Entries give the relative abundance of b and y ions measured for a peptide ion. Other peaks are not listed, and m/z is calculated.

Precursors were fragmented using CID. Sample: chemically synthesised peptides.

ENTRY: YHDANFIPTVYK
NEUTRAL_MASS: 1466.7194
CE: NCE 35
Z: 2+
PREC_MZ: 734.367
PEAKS
301.13: 0.47 b2
310.18: 0.10 y2
409.24: 0.03 y3
416.16: 0.15 b3
487.19: 0.09 b4
510.29: 0.02 y4
584.31: 0.05 y10(2+)
601.24: 0.09 b5
607.34: 0.84 y5
652.84: 0.46 y11(2+)
720.43: 0.22 y6
748.30: 0.15 b6
861.39: 0.65 b7
867.50: 0.18 y7
958.44: 0.02 b8
981.54: 0.23 y8
1052.58: 0.27 y9
1059.49: 0.02 b9
1158.56: 0.16 b10
1167.60: 1.00 y10
1321.62: 0.03 b11

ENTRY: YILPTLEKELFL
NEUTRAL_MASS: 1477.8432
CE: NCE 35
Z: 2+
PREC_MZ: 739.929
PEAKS
277.15: 0.34 b2
279.17: 0.16 y2
390.24: 0.22 b3
392.25: 0.01 y3
479.78: 0.02 b8(2+)
487.29: 0.01 b4
544.31: 0.02 b9(2+)
545.31: 0.36 y9(2+)
588.34: 0.03 b5
600.85: 0.08 b10(2+)
601.86: 0.56 y10(2+)
649.39: 0.08 y5
674.38: 0.62 b11(2+)
701.42: 0.09 b6
778.43: 0.11 y6
830.47: 0.10 b7
891.52: 0.03 y7
958.56: 0.19 b8
992.57: 0.03 y8
1087.60: 0.06 b9
1089.62: 1.00 y9
1200.69: 0.38 b10
1202.70: 0.18 y10
1347.76: 0.03 b11

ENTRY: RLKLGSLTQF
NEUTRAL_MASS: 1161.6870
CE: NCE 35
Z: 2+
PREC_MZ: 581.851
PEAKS
166.09: 0.02 y1
270.19: 0.10 b2
294.14: 0.13 y2
384.76: 0.03 b7(2+)
395.19: 0.12 y3
398.29: 0.21 b3
435.28: 0.17 b8(2+)
447.26: 0.02 y8(2+)
499.31: 1.00 b9(2+)
503.80: 0.02 y9(2+)
508.28: 0.58 y4
511.37: 0.23 b4
568.39: 0.11 b5
652.33: 0.03 y6
655.42: 0.07 b6
765.41: 0.06 y7
768.51: 0.52 b7
869.56: 0.33 b8
893.51: 0.03 y8
997.62: 0.07 b9
1006.59: 0.02 y9

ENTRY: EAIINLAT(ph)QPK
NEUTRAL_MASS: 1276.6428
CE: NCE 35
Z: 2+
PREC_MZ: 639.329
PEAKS
201.09: 0.06 b2
244.17: 0.20 y2
312.64: 0.01 y5(2+)
314.17: 0.18 b3
369.18: 0.02 y6(2+)
372.22: 0.07 y3
426.20: 0.01 y7(2+)
427.26: 0.13 b4
482.75: 0.28 y8(2+)
539.29: 0.23 y9(2+)
541.30: 0.19 b5
553.24: 0.22 y4
574.81: 0.04 y10(2+)
624.28: 0.42 y5
654.38: 0.10 b6
725.42: 0.07 b7
737.36: 0.25 y6
851.40: 1.00 y7
964.49: 0.28 y8
1034.49: 0.09 b9
1077.57: 0.03 y9
1131.54: 0.02 b10

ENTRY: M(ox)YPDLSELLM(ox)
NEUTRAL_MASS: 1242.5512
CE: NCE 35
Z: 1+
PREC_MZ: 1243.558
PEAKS
521.26: 0.02 y4
523.19: 0.02 b4
608.30: 0.08 y5
636.27: 0.12 b5
721.38: 0.08 y6
723.30: 0.07 b6
836.41: 0.02 y7
852.34: 0.14 b7
933.46: 0.73 y8
965.43: 0.49 b8
1078.51: 1.00 b9
1096.52: 0.02 y9

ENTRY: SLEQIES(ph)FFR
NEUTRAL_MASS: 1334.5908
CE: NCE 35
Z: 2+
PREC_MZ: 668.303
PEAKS
201.12: 0.19 b2
322.19: 0.18 y2
330.17: 0.10 b3
383.15: 0.06 y5(2+)
439.69: 0.09 y6(2+)
458.22: 0.20 b4
469.26: 0.19 y3
503.72: 0.11 y7(2+)
568.24: 0.44 y8(2+)
571.31: 0.46 b5
624.79: 0.47 y9(2+)
636.25: 1.00 y4
700.35: 0.21 b6
765.30: 0.47 y5
867.35: 0.07 b7
878.38: 0.40 y6
1006.44: 0.09 y7
1014.42: 0.02 b8
1135.48: 0.07 y8
1161.49: 0.10 b9

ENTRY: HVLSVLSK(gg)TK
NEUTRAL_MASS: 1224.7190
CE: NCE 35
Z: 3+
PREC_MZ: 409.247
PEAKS
147.11: 0.03 y1
237.13: 0.03 b2
245.65: 0.01 y3(2+)
248.16: 0.24 y2
289.17: 0.29 y4(2+)
325.21: 0.23 b6(2+)
345.71: 0.62 y5(2+)
350.22: 0.02 b3
368.72: 0.16 b7(2+)
395.25: 0.04 y6(2+)
437.25: 0.10 b4
438.76: 0.04 y7(2+)
490.30: 0.33 y3
536.32: 0.87 b5
540.31: 0.04 b9(2+)
577.33: 1.00 y4
649.40: 0.29 b6
690.41: 0.13 y5
736.44: 0.02 b7

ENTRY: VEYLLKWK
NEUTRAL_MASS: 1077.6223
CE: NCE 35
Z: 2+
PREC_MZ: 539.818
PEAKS
229.12: 0.27 b2
333.19: 0.16 y2
373.73: 0.02 b6(2+)
392.18: 0.16 b3
425.76: 0.46 y6(2+)
461.29: 0.17 y3
466.77: 0.02 b7(2+)
490.28: 0.19 y7(2+)
505.27: 0.10 b4
574.37: 0.30 y4
618.35: 0.11 b5
687.46: 0.25 y5
746.44: 0.03 b6
850.52: 1.00 y6
932.52: 0.12 b7
979.56: 0.08 y7

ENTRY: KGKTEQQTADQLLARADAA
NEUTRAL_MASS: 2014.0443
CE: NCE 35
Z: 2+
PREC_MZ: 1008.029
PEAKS
314.22: 0.01 b3
503.26: 0.04 y5
544.31: 0.03 b5
574.29: 0.07 y6
672.37: 0.04 b6
687.38: 0.06 y7
800.46: 0.09 y8
834.96: 0.09 b15(2+)
870.47: 0.05 b16(2+)
901.47: 0.04 b8
915.47: 0.10 y17(2+)
928.52: 1.00 y9
943.98: 0.17 y18(2+)
963.51: 0.17 b18(2+)
972.51: 0.07 b9
1043.55: 0.08 y10
1087.54: 0.27 b10
1114.59: 0.09 y11
1215.63: 0.16 y12
1328.68: 0.04 b12
1343.69: 0.05 y13
1441.76: 0.05 b13
1471.75: 0.06 y14
1512.80: 0.03 b14
1600.79: 0.04 y15
1701.84: 0.06 y16

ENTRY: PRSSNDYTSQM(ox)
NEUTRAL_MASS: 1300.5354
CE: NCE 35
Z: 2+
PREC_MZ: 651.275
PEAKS
254.16: 0.12 b2
294.11: 0.24 y2
329.15: 0.06 b6(2+)
341.19: 0.03 b3
381.14: 0.48 y3
410.68: 0.03 b7(2+)
428.23: 0.05 b4
461.21: 0.09 b8(2+)
482.19: 0.41 y4
504.72: 0.12 b9(2+)
542.27: 0.28 b5
568.75: 0.46 b10(2+)
602.75: 0.04 y10(2+)
645.25: 0.04 y5
657.30: 0.46 b6
760.28: 0.05 y6
820.36: 1.00 b7
874.32: 0.02 y7
921.41: 0.89 b8
961.36: 0.01 y8
1008.44: 0.38 b9
1048.39: 0.10 y9
1136.50: 0.83 b10
1204.49: 0.01 y10

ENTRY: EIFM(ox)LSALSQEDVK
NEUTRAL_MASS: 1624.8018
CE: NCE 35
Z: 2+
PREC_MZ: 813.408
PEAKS
246.18: 0.03 y2
361.21: 0.05 y3
390.20: 0.02 b3
490.25: 0.14 y4
537.24: 0.07 b4
618.31: 0.21 y5
650.32: 0.20 b5
692.34: 0.49 y12(2+)
705.34: 1.00 y6
737.35: 0.09 b6
748.89: 0.01 y13(2+)
818.43: 0.10 y7
889.46: 0.35 y8
921.48: 0.41 b8
976.49: 0.63 y9
1008.51: 0.08 b9
1089.58: 0.21 y10
1136.57: 0.05 b10
1236.61: 0.06 y11
1265.61: 0.05 b11
1380.64: 0.05 b12
1383.68: 0.03 y12
1479.70: 0.13 b13